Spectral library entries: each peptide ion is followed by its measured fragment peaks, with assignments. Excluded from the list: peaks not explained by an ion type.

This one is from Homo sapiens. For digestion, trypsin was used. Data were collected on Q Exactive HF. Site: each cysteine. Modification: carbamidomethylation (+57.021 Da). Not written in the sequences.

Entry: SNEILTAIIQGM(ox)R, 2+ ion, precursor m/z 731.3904
• 175.119,594 (y(1))
• 185.056,116 (b(2)-NH3)
• 202.082,681 (b(2))
• 314.099,194 (b(3)-NH3)
• 331.125,999 (b(3))
• 379.179,117 (y(3))
• 444.205,244 (b(4))
• 556.322,180 (y(5)-CH4SO)
• 620.318,206 (y(5))
• 669.408,242 (y(6)-CH4SO)
• 733.402,158 (y(6))
• 740.445,284 (y(7)-CH4SO)
• 804.440,231 (y(7))
• 841.494,634 (y(8)-CH4SO)
• 905.488,495 (y(8))
• 954.577,560 (y(9)-CH4SO)
• 1018.577,421 (y(9))
• 1067.662,131 (y(10)-CH4SO)
Certainty: 99%